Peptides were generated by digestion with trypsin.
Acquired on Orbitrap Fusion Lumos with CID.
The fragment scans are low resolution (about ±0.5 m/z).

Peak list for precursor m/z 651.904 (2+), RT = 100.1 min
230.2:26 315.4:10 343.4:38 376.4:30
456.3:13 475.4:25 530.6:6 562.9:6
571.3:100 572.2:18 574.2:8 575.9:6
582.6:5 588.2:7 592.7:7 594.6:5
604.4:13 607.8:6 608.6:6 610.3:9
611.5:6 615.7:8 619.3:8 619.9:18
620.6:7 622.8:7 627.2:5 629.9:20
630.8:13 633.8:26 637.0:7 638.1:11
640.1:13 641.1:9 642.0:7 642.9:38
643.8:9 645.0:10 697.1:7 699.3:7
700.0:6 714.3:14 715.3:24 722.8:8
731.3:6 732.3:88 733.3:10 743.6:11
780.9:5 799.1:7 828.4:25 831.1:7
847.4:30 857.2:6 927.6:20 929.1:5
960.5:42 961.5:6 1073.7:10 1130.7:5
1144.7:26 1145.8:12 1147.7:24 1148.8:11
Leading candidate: (+229.16)-IIDQEVK(+229.16) (confidence 98%)
Chemical formula: C53[13C]8H105N11[15N]2O17
Calculated monoisotopic mass: 1301.7960 Da
Explained intensity: 52%
Backbone bonds with an ion: 6 of 6
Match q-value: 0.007
Fragment assignments:
230.2:26(?) 315.4:10(a1+) 343.4:38(b1+) 376.4:30(y1+)
456.3:13(b2+) 475.4:25(y2+) 530.6:6(?) 562.9:6(?)
571.3:100(b3+) 572.2:18(b3+ M+1) 574.2:8(?) 575.9:6(?)
582.6:5(?) 588.2:7(?) 592.7:7(?) 594.6:5(?)
604.4:13(y3+) 607.8:6(?) 608.6:6(?) 610.3:9(?)
611.5:6(?) 615.7:8(?) 619.3:8(?) 619.9:18(?)
620.6:7(?) 622.8:7(?) 627.2:5(?) 629.9:20(?)
630.8:13(?) 633.8:26(?) 637.0:7(?) 638.1:11(?)
640.1:13(?) 641.1:9(?) 642.0:7(?) 642.9:38(parent-H2O++)
643.8:9(?) 645.0:10(?) 697.1:7(?) 699.3:7(b4+)
700.0:6(?) 714.3:14(?) 715.3:24(?) 722.8:8(?)
731.3:6(?) 732.3:88(y4+) 733.3:10(y4+ M+1) 743.6:11(?)
780.9:5(?) 799.1:7(?) 828.4:25(b5+) 831.1:7(?)
847.4:30(y5+) 857.2:6(?) 927.6:20(b6+) 929.1:5(?)
960.5:42(y6+) 961.5:6(y6+ M+1) 1073.7:10(?) 1130.7:5(?)
1144.7:26(?) 1145.8:12(?) 1147.7:24(?) 1148.8:11(?)